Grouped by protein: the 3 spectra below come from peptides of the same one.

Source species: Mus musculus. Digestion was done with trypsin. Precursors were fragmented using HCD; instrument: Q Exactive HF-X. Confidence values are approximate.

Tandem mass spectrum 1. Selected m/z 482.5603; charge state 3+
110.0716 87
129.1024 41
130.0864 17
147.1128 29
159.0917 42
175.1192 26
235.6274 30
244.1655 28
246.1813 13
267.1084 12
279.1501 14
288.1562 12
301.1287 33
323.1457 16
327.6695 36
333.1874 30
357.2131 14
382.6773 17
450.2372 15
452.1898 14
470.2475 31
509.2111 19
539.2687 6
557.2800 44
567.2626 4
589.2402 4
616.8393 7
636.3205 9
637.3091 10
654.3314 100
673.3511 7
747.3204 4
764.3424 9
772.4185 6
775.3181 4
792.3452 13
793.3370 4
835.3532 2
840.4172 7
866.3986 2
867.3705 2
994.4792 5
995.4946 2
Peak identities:
| m/z | ion |
|---|---|
| 175.1192 | y1 +R |
| 333.1874 | y3 +GT |
| 470.2475 | y4 +H |
| 235.6274 | y4++ |
| 557.2800 | y5 +S |
| 654.3314 | y6 +P |
| 327.6695 | y6++ |
| 840.4172 | y7 +W |
| 994.4792 | y9 +GP |
| 323.1457 | b3 +ANH |
| 452.1898 | b4 +E |
| 509.2111 | b5 +G |
| 792.3452 | b7 +PW |
| 539.2687 | y5-H2O |
| 636.3205 | y6-H2O |
| 637.3091 | y6-NH3 |
| 589.2402 | b6-NH3 |
| 775.3181 | b7-NH3 |
| 267.1084 | int(HE) |
| 110.0716 | immonium H |
| 159.0917 | immonium W |
Potential peptides: {"ANHEGPWPSHGTR": 0.99}

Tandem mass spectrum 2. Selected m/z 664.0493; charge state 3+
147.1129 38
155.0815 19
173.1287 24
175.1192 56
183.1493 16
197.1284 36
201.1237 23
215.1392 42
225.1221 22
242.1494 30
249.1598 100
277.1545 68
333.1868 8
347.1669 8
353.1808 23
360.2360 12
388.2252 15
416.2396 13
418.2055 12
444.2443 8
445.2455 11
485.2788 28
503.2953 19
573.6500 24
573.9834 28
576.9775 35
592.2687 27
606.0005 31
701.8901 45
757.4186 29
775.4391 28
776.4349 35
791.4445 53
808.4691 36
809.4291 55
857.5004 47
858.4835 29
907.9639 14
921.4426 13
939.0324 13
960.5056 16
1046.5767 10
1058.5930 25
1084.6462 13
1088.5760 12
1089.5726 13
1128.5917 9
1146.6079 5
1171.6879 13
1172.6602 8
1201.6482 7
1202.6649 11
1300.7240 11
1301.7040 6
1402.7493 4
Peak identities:
| m/z | ion |
|---|---|
| 147.1129 | y1 +K |
| 503.2953 | y4 +NKN |
| 416.2396 | y7++ +TQV |
| 1058.5930 | y10 +GGL |
| 1171.6879 | y11 +I |
| 1300.7240 | y12 +E |
| 857.5004 | y16++ |
| 939.0324 | y17++ +Y |
| 277.1545 | b2 +LY |
| 1046.5767 | b10 |
| 445.2455 | b4-H2O |
| 249.1598 | a2 |
| 444.2443 | int(SVKE) |
Potential peptides: {"LYVSVKEIGGLTQVNKNK": 0.99}

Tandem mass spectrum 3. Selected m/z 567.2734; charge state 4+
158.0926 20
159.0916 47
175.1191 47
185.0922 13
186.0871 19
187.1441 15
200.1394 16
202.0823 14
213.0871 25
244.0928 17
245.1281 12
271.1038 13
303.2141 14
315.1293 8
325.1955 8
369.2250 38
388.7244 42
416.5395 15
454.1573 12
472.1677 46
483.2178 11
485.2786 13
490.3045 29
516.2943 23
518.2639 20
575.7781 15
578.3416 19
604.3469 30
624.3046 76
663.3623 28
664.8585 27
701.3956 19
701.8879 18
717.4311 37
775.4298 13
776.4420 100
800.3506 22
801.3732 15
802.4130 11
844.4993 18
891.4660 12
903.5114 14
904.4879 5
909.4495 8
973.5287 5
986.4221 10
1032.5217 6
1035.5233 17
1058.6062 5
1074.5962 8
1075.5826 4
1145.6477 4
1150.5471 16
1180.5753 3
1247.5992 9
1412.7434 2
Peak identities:
| m/z | ion |
|---|---|
| 175.1191 | y1 +R |
| 303.2141 | y2 +K |
| 578.3416 | y4 +FQ |
| 776.4420 | y6 +PT |
| 388.7244 | y6++ |
| 891.4660 | y7 +D |
| 1035.5233 | y9 +GS |
| 518.2639 | y9++ |
| 1150.5471 | y10 +D |
| 575.7781 | y10++ |
| 1247.5992 | y11 +P |
| 624.3046 | y11++ |
| 416.5395 | y11+++ |
| 202.0823 | b2 +SN |
| 801.3732 | b8 |
| 158.0926 | y1-NH3 |
| 271.1038 | b3-H2O |
| 185.0922 | int(PD-CO) |
| 213.0871 | int(PD) |
| 244.0928 | int(QD) |
| 245.1281 | int(FP) |
| 315.1293 | int(QDA) |
| 472.1677 | int(PDGSD) |
Potential peptides: {"SNSVGIQDAFPDGSDPTFQKR": 0.99}

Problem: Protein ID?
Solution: AT-rich interactive domain-containing protein 1A (Arid1a, A2BH40).